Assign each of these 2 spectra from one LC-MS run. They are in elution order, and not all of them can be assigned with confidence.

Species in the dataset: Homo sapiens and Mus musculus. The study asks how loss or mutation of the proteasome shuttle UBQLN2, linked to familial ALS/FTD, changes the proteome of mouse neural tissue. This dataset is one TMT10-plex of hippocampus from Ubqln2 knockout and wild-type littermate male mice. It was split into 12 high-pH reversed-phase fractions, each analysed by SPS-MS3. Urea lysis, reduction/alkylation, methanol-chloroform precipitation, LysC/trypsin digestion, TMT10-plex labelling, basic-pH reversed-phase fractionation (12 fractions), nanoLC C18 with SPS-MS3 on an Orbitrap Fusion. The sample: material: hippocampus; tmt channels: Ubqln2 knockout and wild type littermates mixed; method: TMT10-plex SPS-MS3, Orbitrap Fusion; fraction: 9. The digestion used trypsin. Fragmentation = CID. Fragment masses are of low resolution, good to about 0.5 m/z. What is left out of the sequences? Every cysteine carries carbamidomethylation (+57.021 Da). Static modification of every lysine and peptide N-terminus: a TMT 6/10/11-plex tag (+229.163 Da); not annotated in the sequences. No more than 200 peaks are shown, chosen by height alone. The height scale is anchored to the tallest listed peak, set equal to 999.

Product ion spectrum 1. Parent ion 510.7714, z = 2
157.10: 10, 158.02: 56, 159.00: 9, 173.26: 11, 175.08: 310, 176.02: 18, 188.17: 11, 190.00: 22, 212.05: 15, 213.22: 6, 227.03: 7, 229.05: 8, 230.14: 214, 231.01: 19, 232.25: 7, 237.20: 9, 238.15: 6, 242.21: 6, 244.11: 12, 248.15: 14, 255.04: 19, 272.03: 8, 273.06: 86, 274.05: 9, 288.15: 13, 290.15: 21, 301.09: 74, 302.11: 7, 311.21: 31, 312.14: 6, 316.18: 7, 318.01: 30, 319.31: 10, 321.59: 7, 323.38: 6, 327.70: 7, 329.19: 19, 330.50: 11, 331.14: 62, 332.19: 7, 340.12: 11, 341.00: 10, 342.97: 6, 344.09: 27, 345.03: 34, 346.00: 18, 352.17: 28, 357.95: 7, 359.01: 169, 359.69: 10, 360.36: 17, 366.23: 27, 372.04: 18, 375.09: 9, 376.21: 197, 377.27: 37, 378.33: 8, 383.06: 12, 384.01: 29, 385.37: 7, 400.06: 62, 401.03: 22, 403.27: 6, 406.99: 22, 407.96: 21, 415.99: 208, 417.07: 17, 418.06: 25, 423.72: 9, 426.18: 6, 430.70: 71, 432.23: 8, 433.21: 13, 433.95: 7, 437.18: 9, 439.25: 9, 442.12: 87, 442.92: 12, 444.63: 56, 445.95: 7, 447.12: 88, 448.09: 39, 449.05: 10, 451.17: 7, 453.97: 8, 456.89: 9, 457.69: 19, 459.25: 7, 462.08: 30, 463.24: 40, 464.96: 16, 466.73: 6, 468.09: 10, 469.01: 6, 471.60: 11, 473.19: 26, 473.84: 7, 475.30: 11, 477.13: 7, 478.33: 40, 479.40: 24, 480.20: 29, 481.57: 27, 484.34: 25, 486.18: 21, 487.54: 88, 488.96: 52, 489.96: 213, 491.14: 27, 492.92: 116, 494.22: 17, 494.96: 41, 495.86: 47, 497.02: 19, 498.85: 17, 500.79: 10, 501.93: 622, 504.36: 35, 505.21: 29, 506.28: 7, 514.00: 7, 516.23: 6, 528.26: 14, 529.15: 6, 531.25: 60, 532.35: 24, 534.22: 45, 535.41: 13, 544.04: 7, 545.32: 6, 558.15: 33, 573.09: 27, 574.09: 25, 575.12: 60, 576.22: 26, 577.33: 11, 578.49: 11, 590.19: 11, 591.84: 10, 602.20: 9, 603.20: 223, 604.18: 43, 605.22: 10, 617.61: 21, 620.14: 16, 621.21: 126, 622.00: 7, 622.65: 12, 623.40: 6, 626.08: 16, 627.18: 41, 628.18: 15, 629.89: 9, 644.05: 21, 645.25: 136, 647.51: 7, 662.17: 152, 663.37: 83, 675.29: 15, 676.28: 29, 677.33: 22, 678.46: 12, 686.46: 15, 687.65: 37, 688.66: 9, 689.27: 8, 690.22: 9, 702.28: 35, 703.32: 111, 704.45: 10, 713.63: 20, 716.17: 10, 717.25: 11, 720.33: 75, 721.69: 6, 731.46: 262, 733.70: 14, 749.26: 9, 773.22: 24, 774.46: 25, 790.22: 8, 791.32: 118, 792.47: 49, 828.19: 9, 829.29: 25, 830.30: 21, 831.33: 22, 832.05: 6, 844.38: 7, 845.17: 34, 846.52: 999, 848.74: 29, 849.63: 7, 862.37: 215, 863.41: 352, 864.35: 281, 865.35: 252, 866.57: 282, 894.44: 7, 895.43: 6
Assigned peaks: y1 +R 175.08, y3 +GL 345.03, y5 +AD 531.25, y6 +M 662.17, b1 +E 359.01, b2 +M 489.96, b4 +AD 676.28, b6 +GL 846.52, y4-H2O 442.12, y6-NH3 645.25, a1 331.14, a2 462.08, prec-H2O 2+ 501.93, b2 M+1 491.14, y5 M+1 532.35
Peptide call: EMADGLR
Est. probability: 25%

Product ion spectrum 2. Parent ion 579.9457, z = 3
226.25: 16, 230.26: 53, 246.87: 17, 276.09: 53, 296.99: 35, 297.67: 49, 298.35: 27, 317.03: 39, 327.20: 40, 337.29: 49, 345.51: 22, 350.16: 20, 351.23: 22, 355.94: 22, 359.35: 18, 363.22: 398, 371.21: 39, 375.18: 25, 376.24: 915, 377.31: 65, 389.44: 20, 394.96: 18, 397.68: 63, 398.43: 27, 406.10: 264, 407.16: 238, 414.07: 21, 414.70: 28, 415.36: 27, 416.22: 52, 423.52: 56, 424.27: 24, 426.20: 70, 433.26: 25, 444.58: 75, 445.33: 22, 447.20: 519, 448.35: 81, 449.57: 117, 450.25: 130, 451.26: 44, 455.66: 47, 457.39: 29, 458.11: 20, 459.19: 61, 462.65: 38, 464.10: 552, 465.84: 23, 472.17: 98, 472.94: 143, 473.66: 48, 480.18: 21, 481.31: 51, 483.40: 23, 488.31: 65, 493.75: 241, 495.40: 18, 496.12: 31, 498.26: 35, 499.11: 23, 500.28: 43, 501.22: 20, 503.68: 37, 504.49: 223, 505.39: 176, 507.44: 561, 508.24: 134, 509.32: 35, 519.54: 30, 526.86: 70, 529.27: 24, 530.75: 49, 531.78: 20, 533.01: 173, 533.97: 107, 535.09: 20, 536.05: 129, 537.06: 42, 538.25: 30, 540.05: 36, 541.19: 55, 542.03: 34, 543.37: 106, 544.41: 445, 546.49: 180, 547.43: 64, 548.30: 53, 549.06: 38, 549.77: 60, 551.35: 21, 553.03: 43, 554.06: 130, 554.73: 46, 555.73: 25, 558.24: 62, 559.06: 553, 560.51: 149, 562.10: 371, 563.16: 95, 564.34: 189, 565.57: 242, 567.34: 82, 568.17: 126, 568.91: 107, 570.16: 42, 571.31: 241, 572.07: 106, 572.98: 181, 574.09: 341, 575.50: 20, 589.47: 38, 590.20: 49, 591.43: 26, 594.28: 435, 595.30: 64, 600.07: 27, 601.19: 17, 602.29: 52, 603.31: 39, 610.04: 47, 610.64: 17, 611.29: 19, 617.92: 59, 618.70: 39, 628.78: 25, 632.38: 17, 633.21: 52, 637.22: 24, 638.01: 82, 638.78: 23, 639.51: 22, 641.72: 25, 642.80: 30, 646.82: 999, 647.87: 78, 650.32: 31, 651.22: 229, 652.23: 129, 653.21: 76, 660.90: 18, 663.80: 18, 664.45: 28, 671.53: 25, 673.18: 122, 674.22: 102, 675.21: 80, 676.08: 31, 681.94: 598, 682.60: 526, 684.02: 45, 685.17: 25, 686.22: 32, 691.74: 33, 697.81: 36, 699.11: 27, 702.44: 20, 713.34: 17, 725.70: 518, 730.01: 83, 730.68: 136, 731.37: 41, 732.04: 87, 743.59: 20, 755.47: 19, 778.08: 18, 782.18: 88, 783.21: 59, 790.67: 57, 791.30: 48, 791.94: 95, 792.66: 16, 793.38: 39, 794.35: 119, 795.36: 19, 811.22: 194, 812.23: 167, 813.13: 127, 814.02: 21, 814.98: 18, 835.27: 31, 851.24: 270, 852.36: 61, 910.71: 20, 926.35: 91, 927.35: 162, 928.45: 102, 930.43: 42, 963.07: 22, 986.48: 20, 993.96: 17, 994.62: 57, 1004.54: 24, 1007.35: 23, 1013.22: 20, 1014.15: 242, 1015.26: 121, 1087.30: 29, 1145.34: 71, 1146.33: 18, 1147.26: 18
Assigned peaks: nothing assigned
Peptide call: no reliable match